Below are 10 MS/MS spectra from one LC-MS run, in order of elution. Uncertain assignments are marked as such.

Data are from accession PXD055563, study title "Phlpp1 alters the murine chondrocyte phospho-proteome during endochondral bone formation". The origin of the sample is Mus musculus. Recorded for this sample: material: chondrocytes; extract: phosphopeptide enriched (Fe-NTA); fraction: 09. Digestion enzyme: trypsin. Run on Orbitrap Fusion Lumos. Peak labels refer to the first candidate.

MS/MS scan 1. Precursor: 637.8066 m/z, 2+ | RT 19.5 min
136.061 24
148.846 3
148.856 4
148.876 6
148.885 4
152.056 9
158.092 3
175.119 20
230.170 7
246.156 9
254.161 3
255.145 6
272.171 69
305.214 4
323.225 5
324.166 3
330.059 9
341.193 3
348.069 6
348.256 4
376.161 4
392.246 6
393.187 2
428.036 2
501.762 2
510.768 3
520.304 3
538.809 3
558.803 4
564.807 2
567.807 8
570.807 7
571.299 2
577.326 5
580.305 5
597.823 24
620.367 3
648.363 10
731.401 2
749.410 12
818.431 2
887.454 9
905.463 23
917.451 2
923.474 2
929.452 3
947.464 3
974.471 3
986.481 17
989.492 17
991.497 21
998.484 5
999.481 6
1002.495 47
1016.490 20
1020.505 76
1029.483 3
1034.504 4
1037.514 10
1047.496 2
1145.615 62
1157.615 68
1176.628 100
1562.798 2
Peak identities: {"y1": 175.119, "y2": 272.171, "b1": 392.246, "b2": 520.304, "b3": 577.326, "b4": 648.363, "b5": 749.410, "y1-NH3": 158.092, "y2-H2O": 254.161, "y2-NH3": 255.145, "y3-H3PO4": 341.193, "b5-H2O": 731.401, "b6-H2O": 818.431, "b7-H3PO4": 905.463, "a4": 620.367, "tag ion": 305.214}
Call: [TMTpro]-SQGATSS[Phospho]PR - 98%
Elemental formula: C42[13C]7H85N14[15N]2O21P

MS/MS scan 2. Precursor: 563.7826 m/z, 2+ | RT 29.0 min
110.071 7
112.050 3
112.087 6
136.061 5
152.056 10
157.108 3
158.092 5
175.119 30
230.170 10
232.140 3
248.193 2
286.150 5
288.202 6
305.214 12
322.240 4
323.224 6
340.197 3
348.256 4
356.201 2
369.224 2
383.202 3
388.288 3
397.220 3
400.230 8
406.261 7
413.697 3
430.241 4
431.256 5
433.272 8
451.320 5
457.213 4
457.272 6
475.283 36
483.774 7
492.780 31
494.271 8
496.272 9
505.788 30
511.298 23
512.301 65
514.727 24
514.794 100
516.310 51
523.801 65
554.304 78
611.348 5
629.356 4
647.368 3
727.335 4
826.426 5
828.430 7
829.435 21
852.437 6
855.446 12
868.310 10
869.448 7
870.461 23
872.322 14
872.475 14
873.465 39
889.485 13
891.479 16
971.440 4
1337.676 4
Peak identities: {"y1": 175.119, "y2": 232.140, "y4": 400.230, "y6": 554.304, "b1": 406.261, "b4": 727.335, "y1-H2O": 157.108, "y1-NH3": 158.092, "y3-NH3": 286.150, "y4-NH3": 383.202, "b2-H3PO4": 475.283, "b4-H3PO4": 629.356, "precursor-H3PO4++": 514.794, "imm. R-NH3": 112.087, "tag ion": 305.214}
Call: [TMTpro]-TS[Phospho]PGPAGR - 99%
Elemental formula: C38[13C]7H77N12[15N]2O17P

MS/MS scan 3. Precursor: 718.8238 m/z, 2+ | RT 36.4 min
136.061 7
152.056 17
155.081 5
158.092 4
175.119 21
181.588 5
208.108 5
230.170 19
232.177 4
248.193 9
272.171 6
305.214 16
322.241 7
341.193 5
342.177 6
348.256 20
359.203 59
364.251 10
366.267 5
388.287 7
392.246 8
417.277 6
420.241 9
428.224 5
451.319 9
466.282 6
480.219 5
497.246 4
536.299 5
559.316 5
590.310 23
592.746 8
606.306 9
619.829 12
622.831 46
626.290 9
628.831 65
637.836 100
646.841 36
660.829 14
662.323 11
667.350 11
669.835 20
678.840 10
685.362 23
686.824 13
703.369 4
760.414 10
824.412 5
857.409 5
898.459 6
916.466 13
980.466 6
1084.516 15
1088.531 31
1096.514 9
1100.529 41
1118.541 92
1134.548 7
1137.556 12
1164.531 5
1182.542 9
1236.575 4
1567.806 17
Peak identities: {"y1": 175.119, "y3": 359.203, "b1": 392.246, "b5": 824.412, "y1-NH3": 158.092, "y3-H2O": 341.193, "y3-NH3": 342.177, "y4-H3PO4": 428.224, "y7-H3PO4": 685.362, "b3-CH4SO": 590.310, "b5-CH4SO": 760.414, "b7-H3PO4": 980.466, "b9-H3PO4": 1164.531, "a1": 364.251, "precursor-H3PO4++": 669.835, "precursor-CH4SO++": 686.824, "tag ion": 305.214}
Call: [TMTpro]-SM[Oxidation]DLGSS[Phospho]PSR - 95%
Elemental formula: C48[13C]7H95N14[15N]2O24PS

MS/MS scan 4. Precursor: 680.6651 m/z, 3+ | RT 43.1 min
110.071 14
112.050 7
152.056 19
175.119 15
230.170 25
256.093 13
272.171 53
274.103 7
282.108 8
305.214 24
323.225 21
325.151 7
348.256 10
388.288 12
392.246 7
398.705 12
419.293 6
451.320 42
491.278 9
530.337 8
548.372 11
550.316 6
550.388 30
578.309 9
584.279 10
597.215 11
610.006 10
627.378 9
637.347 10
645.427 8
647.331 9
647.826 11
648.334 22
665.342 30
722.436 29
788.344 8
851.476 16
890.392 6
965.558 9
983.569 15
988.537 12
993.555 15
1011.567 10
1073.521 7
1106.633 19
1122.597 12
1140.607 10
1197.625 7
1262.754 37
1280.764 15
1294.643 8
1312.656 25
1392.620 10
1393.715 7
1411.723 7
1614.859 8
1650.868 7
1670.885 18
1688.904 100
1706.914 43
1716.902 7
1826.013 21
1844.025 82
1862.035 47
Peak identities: {"y1": 451.320, "y2": 550.388, "y4": 722.436, "y5": 851.476, "y6": 988.537, "b2-H3PO4": 530.337, "b4-H3PO4++": 398.705, "b10-H3PO4": 1392.620, "imm. H": 110.071, "tag ion": 305.214}
Call: [TMTpro]-RS[Phospho]VS[Phospho]ASHEGDVK[TMTpro] - 95%
Elemental formula: C67[13C]14H138N20[15N]4O32P2

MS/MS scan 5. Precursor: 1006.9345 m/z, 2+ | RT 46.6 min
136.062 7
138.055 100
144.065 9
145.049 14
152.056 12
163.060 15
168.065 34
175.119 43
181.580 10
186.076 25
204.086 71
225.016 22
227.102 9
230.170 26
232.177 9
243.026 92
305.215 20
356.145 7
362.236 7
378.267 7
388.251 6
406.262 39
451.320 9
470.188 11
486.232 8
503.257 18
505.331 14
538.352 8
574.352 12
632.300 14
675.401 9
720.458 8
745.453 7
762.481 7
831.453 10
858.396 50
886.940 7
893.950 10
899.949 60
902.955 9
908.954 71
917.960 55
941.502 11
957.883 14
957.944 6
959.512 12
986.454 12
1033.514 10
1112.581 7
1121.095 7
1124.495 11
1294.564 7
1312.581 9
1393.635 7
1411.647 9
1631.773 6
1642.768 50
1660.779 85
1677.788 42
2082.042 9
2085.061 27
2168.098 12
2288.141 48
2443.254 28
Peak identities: {"y1": 175.119, "y4": 503.257, "y5": 632.300, "y7": 858.396, "y8": 986.454, "b1": 406.262, "b2": 505.331, "y4-NH3": 486.232, "b3-H3PO4": 574.352, "b4-H3PO4": 675.401, "a1": 378.267, "precursor-H3PO4++": 957.944, "tag ion": 305.215}
Call: [TMTpro]-TVS[Phospho]TS[Phospho]SQPEENVDR - 35% or [TMTpro]-TVS[Phospho]TSS[Phospho]QPEENVDR - 35% or [TMTpro]-TVST[Phospho]SS[Phospho]QPEENVDR - 10% or [TMTpro]-TVST[Phospho]S[Phospho]SQPEENVDR - 10%
These differ only in where the modification sits.

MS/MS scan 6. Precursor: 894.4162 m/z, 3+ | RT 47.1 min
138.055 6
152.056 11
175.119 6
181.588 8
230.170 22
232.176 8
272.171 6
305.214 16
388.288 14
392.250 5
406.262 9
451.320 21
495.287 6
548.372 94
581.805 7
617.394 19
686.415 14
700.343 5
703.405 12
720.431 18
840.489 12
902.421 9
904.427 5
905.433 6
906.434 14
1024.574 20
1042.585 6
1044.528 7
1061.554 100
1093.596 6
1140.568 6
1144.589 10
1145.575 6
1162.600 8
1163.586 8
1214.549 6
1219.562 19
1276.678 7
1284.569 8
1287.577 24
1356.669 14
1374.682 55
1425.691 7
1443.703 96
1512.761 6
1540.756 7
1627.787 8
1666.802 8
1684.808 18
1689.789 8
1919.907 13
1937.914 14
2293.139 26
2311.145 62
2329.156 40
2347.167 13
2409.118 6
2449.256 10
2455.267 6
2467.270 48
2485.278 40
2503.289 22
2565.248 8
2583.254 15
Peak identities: {"y1": 451.320, "y2": 548.372, "y8": 1140.568, "b1": 406.262, "b4": 720.431, "b7": 1061.554, "b8": 1162.600, "b8++": 581.805, "b10": 1374.682, "y3-H3PO4": 617.394, "y8-H3PO4": 1042.585, "b4-NH3": 703.405, "b7-NH3": 1044.528, "b8-H2O": 1144.589, "b8-NH3": 1145.575, "b10-H2O": 1356.669, "b11-H3PO4": 1443.703, "b12-H3PO4": 1540.756, "b13-H3PO4": 1627.787, "b14-H3PO4": 1684.808, "tag ion": 305.214}
Call: [TMTpro]-TASRPEDTPDS[Phospho]PSGPSS[Phospho]PK[TMTpro] - 90% or [TMTpro]-TASRPEDTPDS[Phospho]PSGPS[Phospho]SPK[TMTpro] - 5%
These differ only in where the modification sits.
Elemental formula: C94[13C]14H177N25[15N]4O45P2

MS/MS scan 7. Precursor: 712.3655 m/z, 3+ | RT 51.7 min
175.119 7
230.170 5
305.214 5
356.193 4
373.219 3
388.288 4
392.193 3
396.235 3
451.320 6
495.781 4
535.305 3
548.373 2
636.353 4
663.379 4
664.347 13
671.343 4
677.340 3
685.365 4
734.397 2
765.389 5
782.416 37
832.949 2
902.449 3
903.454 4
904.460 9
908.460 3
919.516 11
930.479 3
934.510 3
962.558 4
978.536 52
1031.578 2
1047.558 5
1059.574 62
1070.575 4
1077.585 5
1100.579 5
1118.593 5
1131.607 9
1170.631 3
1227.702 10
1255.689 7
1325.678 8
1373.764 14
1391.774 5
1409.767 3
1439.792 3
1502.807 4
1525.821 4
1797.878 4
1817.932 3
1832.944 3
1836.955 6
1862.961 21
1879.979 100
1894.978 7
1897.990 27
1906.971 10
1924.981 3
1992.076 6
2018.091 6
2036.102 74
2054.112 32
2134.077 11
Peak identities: {"y1": 175.119, "y3": 373.219, "y7": 685.365, "y8": 782.416, "y10": 978.536, "b2": 535.305, "b3": 664.347, "b5": 919.516, "b6++": 495.781, "b9++": 677.340, "y3-NH3": 356.193, "y8-NH3": 765.389, "y11-H3PO4": 1047.558, "y12-H3PO4": 1118.593, "y14-H3PO4": 1373.764, "y15-H3PO4": 1502.807, "b7-H3PO4": 1059.574, "b9-H3PO4": 1255.689, "b11-H3PO4": 1409.767, "b14-H3PO4++": 832.949, "a3": 636.353, "tag ion": 305.214}
Call: [TMTpro]-TEEVRAS[Phospho]PVPGPGTPTR - 99%
Elemental formula: C82[13C]7H149N24[15N]2O32P

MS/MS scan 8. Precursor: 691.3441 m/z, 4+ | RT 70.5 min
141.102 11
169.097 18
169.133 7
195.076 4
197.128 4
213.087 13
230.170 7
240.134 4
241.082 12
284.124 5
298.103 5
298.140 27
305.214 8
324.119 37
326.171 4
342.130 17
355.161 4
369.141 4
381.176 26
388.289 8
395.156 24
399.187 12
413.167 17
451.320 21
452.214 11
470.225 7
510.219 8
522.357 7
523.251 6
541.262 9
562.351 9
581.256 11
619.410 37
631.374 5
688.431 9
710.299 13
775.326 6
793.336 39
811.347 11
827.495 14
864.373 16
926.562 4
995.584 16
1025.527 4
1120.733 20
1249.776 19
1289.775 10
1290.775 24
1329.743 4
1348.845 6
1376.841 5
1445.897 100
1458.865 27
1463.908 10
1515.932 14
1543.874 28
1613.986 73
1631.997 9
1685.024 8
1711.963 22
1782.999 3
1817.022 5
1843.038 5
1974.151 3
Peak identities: {"y1": 451.320, "y2": 522.357, "y3": 619.410, "y8": 1543.874, "y10": 1711.963, "y11": 1782.999, "y4-H3PO4": 688.431, "y5-H3PO4": 1120.733, "y6-H3PO4": 1249.776, "y6-H2O": 1329.743, "y7-H3PO4": 1348.845, "y8-H3PO4": 1445.897, "y10-H3PO4": 1613.986, "y11-H3PO4": 1685.024, "b2-H3PO4": 241.082, "b3-H3PO4": 342.130, "b4-H3PO4": 413.167, "b5-H3PO4": 510.219, "b6-H3PO4": 581.256, "b7-H3PO4": 710.299, "b8-H3PO4": 811.347, "int. AP-CO": 141.102, "int. AP": 169.097, "int. PV-CO": 169.133, "int. PV": 197.128, "int. APA": 240.134, "int. PAE": 298.140, "int. PVE": 326.171, "int. ETAP": 399.187, "int. PAETA": 470.225, "int. PAETAA": 541.262, "int. EK[TMTpro]": 562.351, "int. PAPVEK[TMTpro]": 926.562, "tag ion": 305.214}
Call: [Acetyl]-S[Phospho]ETAPAETAAPAPVEK[TMTpro]S[Phospho]PAK[TMTpro] - 80% or [Acetyl]-SET[Phospho]APAETAAPAPVEK[TMTpro]S[Phospho]PAK[TMTpro] - 20%
These differ only in where the modification sits.

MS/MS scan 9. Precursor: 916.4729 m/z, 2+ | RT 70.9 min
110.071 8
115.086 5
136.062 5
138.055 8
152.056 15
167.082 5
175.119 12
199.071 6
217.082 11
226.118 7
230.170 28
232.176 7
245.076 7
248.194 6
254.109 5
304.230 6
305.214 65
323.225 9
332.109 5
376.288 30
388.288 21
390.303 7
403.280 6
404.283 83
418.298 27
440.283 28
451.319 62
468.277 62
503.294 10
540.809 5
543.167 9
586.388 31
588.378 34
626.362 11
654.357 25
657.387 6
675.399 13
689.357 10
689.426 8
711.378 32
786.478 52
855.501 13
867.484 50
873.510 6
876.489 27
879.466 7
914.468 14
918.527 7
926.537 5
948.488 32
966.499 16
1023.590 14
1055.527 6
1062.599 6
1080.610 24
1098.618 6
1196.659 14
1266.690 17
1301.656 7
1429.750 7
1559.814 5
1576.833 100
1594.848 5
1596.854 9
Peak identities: {"y1": 451.319, "y2": 588.378, "y3": 689.426, "y4": 786.478, "b1": 468.277, "b2": 654.357, "b3": 711.378, "b5": 879.466, "y5-H3PO4": 855.501, "y6-H3PO4": 926.537, "y7-H3PO4": 1023.590, "y8-H3PO4": 1080.610, "y8-H3PO4++": 540.809, "y9-H3PO4": 1266.690, "b6-H3PO4": 948.488, "a1": 440.283, "a2": 626.362, "precursor-H3PO4++": 867.484, "int. GPA": 226.118, "imm. H": 110.071, "tag ion": 305.214}
Call: [TMTpro]-YWGPAS[Phospho]PTHK[TMTpro] - 99%
Elemental formula: C70[13C]14H125N16[15N]4O23P

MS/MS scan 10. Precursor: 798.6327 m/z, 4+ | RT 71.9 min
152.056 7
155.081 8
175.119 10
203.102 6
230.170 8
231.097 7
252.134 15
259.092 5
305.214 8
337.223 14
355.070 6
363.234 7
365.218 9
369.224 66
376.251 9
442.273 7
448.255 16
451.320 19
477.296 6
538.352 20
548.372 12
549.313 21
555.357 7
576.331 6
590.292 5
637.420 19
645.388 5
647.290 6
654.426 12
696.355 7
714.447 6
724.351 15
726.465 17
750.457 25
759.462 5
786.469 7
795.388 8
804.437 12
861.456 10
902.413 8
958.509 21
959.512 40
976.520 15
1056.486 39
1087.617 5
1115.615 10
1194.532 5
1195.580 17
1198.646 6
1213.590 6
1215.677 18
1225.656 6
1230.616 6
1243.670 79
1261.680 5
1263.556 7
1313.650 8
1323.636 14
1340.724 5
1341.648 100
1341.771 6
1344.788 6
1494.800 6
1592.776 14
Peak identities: {"y1": 175.119, "y3": 369.224, "y5": 647.290, "y8": 902.413, "y10": 1056.486, "b8": 1213.590, "b9": 1341.648, "b12": 1592.776, "y5-H3PO4": 549.313, "y8-H3PO4": 804.437, "y9-H3PO4": 861.456, "y10-H3PO4": 958.509, "b4-NH3++": 365.218, "b8-H3PO4": 1115.615, "b8-H2O": 1195.580, "b9-H3PO4": 1243.670, "b9-H2O": 1323.636, "b10-H3PO4": 1340.724, "b12-H3PO4": 1494.800, "a9": 1313.650, "int. PG": 155.081, "int. TE-CO": 203.102, "int. TE": 231.097, "int. PPG": 252.134, "int. EE": 259.092, "tag ion": 305.214}
Call: [TMTpro]-RTPSNS[Phospho]SVQPPGLTEEAPGPASPT[Phospho]PPR - 35% or [TMTpro]-RT[Phospho]PSNSSVQPPGLTEEAPGPASPT[Phospho]PPR - 25% or [TMTpro]-RTPS[Phospho]NSSVQPPGLTEEAPGPASPT[Phospho]PPR - 20% or [TMTpro]-RTPSNSS[Phospho]VQPPGLTEEAPGPASPT[Phospho]PPR - 5%
These differ only in where the modification sits.